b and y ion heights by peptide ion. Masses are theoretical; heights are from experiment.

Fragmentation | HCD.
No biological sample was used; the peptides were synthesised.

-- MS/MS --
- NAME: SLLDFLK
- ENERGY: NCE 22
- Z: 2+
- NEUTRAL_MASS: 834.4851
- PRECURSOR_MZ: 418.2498
147.113:2 "y1"
201.123:34 "b2"
260.197:1 "y2"
314.207:2 "b3"
318.192:1 "y5 2+"
374.734:5 "y6 2+"
407.265:3 "y3"
522.292:13 "y4"
635.376:100 "y5"
689.387:1 "b6"
748.460:3 "y6"

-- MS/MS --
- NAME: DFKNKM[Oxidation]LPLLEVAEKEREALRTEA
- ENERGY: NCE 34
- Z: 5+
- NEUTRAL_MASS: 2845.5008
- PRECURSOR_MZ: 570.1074
263.103:11 "b2"
320.145:1 "y3"
330.841:1 "b8 3+"
390.689:7 "b6 2+"
391.198:7 "b3"
395.209:1 "y7 2+"
401.554:3 "y10 3+"
406.230:2 "b10 3+"
444.569:3 "y11 3+"
447.231:11 "b7 2+"
449.244:1 "b11 3+"
468.248:17 "y12 3+"
473.259:8 "y8 2+"
476.246:2 "y4"
482.267:4 "b12 3+"
495.758:7 "b8 2+"
501.270:25 "y13 3+"
505.241:6 "b4"
537.781:14 "y9 2+"
544.285:7 "y14 3+"
552.299:21 "b9 2+"
581.979:14 "y15 3+"
589.330:3 "y5"
601.828:34 "y10 2+"
608.842:10 "b10 2+"
619.674:12 "y16 3+"
633.336:14 "b5"
652.025:71 "y17 3+"
660.367:5 "y6"
666.349:55 "y11 2+"
673.363:13 "b11 2+"
689.720:6 "y18 3+"
701.868:100 "y12 2+"
722.897:2 "b12 2+"
751.402:49 "y13 2+"
753.400:2 "b19 3+"
789.410:2 "y7"
815.923:45 "y14 2+"
872.465:46 "y15 2+"
893.455:4 "b7"
929.007:17 "y16 2+"
977.534:5 "y17 2+"

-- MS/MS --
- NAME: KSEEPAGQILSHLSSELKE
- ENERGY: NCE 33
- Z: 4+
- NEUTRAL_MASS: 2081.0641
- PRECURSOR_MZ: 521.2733
148.060:7 "y1"
216.134:3 "b2"
237.613:2 "b4 2+"
276.155:25 "y2"
286.140:18 "b5 2+"
321.658:6 "b6 2+"
345.177:5 "b3"
350.169:5 "b7 2+"
381.540:2 "y10 3+"
389.239:12 "y3"
414.198:2 "b8 2+"
419.235:1 "y11 3+"
461.921:1 "y12 3+"
470.740:1 "b9 2+"
471.748:16 "y8 2+"
474.219:100 "b4"
515.264:23 "y9 2+"
518.282:2 "y4"
536.958:3 "y15 3+"
571.272:10 "b5"
571.806:40 "y10 2+"
605.314:5 "y5"
628.348:30 "y11 2+"
642.309:26 "b6"
692.346:14 "y6"
699.331:13 "b7"
720.888:15 "y13 2+"
739.386:1 "b14 2+"
756.407:3 "y14 2+"
804.933:1 "y15 2+"
805.430:10 "y7"
827.389:18 "b8"
940.473:2 "b9"
942.489:5 "y8"
1029.521:9 "y9"
1053.557:1 "b10"
1142.605:4 "y10"
1255.689:1 "y11"

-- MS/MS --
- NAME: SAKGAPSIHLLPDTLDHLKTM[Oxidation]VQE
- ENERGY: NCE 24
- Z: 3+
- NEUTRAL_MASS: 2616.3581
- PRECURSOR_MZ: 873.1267
276.119:25 "y2"
287.171:10 "b3"
344.193:7 "b4"
375.187:6 "y3"
415.230:71 "b5"
425.233:17 "b9 2+"
481.775:47 "b10 2+"
501.258:18 "y8 2+"
538.317:54 "b11 2+"
623.271:9 "y5"
644.356:7 "b13 2+"
665.837:22 "y11 2+"
712.399:8 "b8"
751.365:9 "y6"
751.422:6 "b15 2+"
771.877:35 "y13 2+"
808.936:17 "b16 2+"
828.419:15 "y14 2+"
864.450:14 "y7"
877.465:10 "b17 2+"
934.007:13 "b18 2+"
953.491:15 "y16 2+"
962.542:11 "b10"
998.055:11 "b19 2+"
1001.508:10 "y8"
1075.626:20 "b11"
1102.075:100 "y19 2+"
1116.535:7 "y9"
1122.096:11 "b21 2+"
1137.594:12 "y20 2+"
1166.104:40 "y21 2+"
1171.630:26 "b22 2+"
1287.706:7 "b13"
1330.667:7 "y11"
1542.747:27 "y13"

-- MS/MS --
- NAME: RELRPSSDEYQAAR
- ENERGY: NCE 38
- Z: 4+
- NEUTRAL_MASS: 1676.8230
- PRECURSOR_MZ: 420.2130
159.100:1 "y3 2+"
175.119:21 "y1"
223.130:1 "y4 2+"
246.156:10 "y2"
278.172:3 "b4 2+"
286.151:3 "b2"
317.193:29 "y3"
326.698:1 "b5 2+"
370.214:2 "b6 2+"
399.235:2 "b3"
413.730:3 "b7 2+"
445.252:14 "y4"
471.244:100 "b8 2+"
535.765:26 "b9 2+"
555.336:1 "b4"
608.315:2 "y5"
617.297:2 "b10 2+"
681.326:1 "b11 2+"
826.453:1 "b7"
941.480:1 "b8"
1070.522:1 "b9"

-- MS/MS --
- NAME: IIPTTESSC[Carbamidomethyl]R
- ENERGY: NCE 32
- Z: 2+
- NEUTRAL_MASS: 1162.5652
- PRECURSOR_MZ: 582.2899
175.119:3 "y1"
227.175:11 "b2"
335.150:1 "y2"
370.156:1 "y6 2+"
420.679:1 "y7 2+"
422.182:4 "y3"
469.206:100 "y8 2+"
509.214:16 "y4"
525.748:2 "y9 2+"
638.256:14 "y5"
739.304:50 "y6"
840.352:34 "y7"
937.404:84 "y8"

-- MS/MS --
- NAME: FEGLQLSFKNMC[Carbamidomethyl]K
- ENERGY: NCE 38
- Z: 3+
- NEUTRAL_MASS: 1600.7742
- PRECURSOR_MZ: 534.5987
147.113:32 "y1"
277.118:45 "b2"
307.143:64 "y2"
334.140:21 "b3"
340.665:3 "y5 2+"
414.199:6 "y6 2+"
438.184:32 "y3"
447.224:2 "b4"
457.715:12 "y7 2+"
514.257:11 "y8 2+"
552.227:69 "y4"
575.282:3 "b5"
578.286:7 "y9 2+"
634.828:5 "y10 2+"
663.339:12 "y11 2+"
680.322:42 "y5"
688.366:2 "b6"
727.860:3 "y12 2+"
827.390:38 "y6"
914.422:100 "y7"
1027.506:55 "y8"
1155.565:8 "y9"